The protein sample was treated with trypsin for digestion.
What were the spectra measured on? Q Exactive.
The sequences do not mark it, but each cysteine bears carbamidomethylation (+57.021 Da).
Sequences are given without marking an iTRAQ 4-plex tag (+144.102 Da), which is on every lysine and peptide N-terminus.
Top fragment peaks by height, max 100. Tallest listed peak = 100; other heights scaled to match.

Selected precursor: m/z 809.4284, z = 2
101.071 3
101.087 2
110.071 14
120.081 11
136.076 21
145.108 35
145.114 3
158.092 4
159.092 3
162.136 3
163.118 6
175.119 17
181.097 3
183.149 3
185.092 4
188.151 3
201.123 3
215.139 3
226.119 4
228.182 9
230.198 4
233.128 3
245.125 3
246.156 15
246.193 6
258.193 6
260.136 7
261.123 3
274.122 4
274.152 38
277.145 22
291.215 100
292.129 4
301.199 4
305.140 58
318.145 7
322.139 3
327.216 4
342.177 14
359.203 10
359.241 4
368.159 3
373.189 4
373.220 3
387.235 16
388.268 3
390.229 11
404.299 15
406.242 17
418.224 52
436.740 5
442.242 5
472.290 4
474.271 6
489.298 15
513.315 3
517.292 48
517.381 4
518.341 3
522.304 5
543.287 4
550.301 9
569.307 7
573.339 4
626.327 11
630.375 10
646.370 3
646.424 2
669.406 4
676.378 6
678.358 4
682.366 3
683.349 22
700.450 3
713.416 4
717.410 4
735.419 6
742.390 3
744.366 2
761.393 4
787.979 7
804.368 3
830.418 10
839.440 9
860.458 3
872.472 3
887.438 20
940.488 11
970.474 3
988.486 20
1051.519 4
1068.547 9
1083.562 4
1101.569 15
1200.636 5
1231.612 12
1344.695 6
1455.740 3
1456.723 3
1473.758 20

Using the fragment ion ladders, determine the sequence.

The precursor is at m/z 809.4284, its charge is 2+, and its neutral mass is 1616.842 Da.

We read the y series from the C-terminus, starting from water plus a proton (19.018):
y1 291.215: +272.197 = K(+144.10)
y2 406.242: +115.027 = D
y3 569.307: +163.065 = Y
y4 626.327: +57.020 = G
y5 683.349: +57.022 = G
y6 830.418: +147.069 = F
y7 887.438: +57.020 = G
y8 988.486: +101.048 = T
y9 1101.569: +113.083 = L/I
y10 1200.636: +99.067 = V
How far from the last y ion to MH+? 417.21 = a mass that would fit C(+57.02) + L/I, or S + W, after taking off the terminal +144.10

b series, N-terminal end first, starting from the mass of a proton (1.007):
b1 305.140: +304.133 = C(+57.02) with the terminal +144.10
b2 418.224: +113.084 = L/I
b3 517.292: +99.068 = V
b4 630.375: +113.083 = L/I

CLVLTGFGGYDK matches; calculated mass 1616.848 Da. Note that the steps do not separate L from I.

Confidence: high, 99%
Fragment assignments:
mz,ion
120.081,F immonium
136.076,Y immonium
145.108,tag ion
215.139,internal-LT
277.145,a1
291.215,y1
305.140,b1
390.229,a2
406.242,y2
418.224,b2
489.298,a3
517.292,b3
569.307,y3
626.327,y4
630.375,b4
683.349,y5
713.416,b5-H2O
830.418,y6
887.438,y7
970.474,y8-H2O
988.486,y8
1083.562,y9-H2O
1101.569,y9
1200.636,y10